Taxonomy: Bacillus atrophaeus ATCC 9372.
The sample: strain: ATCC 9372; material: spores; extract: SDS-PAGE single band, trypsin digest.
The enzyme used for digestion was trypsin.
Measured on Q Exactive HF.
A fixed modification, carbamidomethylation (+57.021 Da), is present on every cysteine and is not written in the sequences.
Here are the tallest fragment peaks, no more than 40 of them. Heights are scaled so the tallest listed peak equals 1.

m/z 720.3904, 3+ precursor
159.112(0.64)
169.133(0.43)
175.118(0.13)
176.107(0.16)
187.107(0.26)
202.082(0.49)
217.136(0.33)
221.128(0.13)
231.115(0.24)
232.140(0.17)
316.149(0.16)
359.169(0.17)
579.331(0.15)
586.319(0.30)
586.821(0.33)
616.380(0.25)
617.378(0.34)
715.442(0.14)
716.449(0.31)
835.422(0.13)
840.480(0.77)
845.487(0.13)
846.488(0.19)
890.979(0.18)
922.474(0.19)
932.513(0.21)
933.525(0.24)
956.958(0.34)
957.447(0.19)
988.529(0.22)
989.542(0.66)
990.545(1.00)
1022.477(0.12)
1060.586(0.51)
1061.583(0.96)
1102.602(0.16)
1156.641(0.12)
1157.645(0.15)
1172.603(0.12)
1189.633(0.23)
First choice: SVEINNLTSVYVPPIKEEK
Assignment confidence: tentative
Identified fragments: 840.480 is y7; 1102.602 is y9 +YV; 187.107 is b2 +SV; 316.149 is b3 +E; 159.112 is a2